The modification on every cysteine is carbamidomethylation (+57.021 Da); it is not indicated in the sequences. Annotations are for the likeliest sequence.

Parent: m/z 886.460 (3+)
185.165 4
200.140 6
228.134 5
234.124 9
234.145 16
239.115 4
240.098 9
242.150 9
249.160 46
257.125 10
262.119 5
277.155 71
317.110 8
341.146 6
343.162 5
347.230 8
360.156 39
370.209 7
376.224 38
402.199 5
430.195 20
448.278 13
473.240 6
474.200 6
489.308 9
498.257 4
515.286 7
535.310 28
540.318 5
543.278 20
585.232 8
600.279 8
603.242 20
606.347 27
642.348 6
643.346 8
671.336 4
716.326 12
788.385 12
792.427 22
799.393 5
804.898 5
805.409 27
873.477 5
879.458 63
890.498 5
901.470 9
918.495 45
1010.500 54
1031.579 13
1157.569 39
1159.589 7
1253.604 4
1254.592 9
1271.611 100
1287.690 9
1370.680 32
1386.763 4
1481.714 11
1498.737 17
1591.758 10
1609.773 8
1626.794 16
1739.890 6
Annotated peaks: y2 at 234.15, y3 at 347.23, y4 at 448.28, y5 at 535.31, y6 at 606.35, y7 at 792.43, y8 at 879.46, y9 at 1010.50, y10 at 1157.57, y11 at 1271.61, y12 at 1370.68, y13 at 1498.74, y14 at 1626.79, y15 at 1739.89, b2 at 277.16, b3 at 376.22, b4 at 489.31, b7 at 805.41, b8 at 918.50, b9 at 1031.58, b11 at 1287.69, b12 at 1386.76, y11-H2O at 1253.60, y11-NH3 at 1254.59, y13-NH3 at 1481.71, y14-NH3 at 1609.77, y14-H2O²⁺ at 804.90, b7-NH3 at 788.39, b8-NH3 at 901.47, a2 at 249.16, a8 at 890.50, NI-CO internal at 200.14, NI internal at 228.13, NF-CO internal at 234.12, IQ internal at 242.15, QQ internal at 257.13, NF internal at 262.12, SDN internal at 317.11, DNI internal at 343.16, IQQ internal at 370.21, ISDN internal at 430.20
Top candidate: LYVISDNIIQQVNFMSWASTLSK
Assignment confidence: confident, 99%
Monoisotopic mass: 2656.3571 Da; Bond coverage: 18 of 22; Source protein: Nucleoporin NUP82 (NUP82, P40368); Organism: Saccharomyces cerevisiae

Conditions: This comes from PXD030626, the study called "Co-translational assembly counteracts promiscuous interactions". The sample was prepared from Saccharomyces cerevisiae. The proteins underwent trypsin digestion. Analysis was carried out on Orbitrap Fusion Lumos. Fragment peaks have been charge-reduced to 1+ wherever their charge could be determined.